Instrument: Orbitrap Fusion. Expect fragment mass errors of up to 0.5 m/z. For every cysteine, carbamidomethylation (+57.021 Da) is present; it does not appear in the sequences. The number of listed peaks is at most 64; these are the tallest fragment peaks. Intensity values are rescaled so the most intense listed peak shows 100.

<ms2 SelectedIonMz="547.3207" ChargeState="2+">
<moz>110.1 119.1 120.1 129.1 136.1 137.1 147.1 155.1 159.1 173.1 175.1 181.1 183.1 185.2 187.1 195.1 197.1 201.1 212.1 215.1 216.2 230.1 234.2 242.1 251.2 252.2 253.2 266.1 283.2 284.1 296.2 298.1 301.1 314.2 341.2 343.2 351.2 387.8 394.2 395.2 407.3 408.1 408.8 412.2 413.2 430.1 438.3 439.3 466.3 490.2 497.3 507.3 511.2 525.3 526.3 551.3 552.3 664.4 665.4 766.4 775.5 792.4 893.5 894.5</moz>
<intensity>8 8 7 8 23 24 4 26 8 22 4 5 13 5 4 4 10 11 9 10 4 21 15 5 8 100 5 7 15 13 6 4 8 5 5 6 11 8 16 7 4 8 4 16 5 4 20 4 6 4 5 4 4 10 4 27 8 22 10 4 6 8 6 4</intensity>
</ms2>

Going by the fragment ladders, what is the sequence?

Since the precursor at m/z 547.3207 has charge 2+, its neutral mass is 1092.627 Da.

We read the y series from the C-terminus, starting from water plus a proton (19.018):
y? 155.1: +136.1 = an open gap
y? 252.2: +97.1 = P
y? 351.2: +99.0 = V
y? 438.3: +87.1 = S
y? 551.3: +113.0 = L/I
y? 664.4: +113.1 = L/I
y? 792.4: +128.0 = K/Q
y? 893.5: +101.1 = T
The whole peptide (MH+) lies 200.1 above the last y ion, matching a gap consistent with A + E, or L/I + S, or T + V

In the b series, reading runs from the N-terminus and begins at a proton (1.007):
b2 201.1: +200.1 = a gap consistent with A + E, or L/I + S, or T + V
b4 430.1: +229.0 = a gap consistent with D + N, or K/Q + T

So far the sequence reads [gap 200.1]T(K/Q)LLSVP[gap 136.1], with masses in place of the unread parts. Any L could be I.

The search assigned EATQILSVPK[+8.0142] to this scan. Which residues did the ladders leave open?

200.1 = EA (calculated 200.080)
136.1 = K[+8.0142] (calculated 136.109)
Peptide mass: 1092.627 Da (calculated).

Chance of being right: 0.99
Annotated peaks:
y1-H2O	137.1
y1	155.1
a2	173.1
b2-H2O	183.1
b2	201.1
y2-H2O	234.2
y2	252.2
y3	351.2
b4-H2O	412.2
b4	430.1
y4	438.3
y4 M+1	439.3
b5-H2O	525.3
y5	551.3
y5 M+1	552.3
y6	664.4
y6 M+1	665.4
y7-NH3	775.5
y7	792.4
y8	893.5
y8 M+1	894.5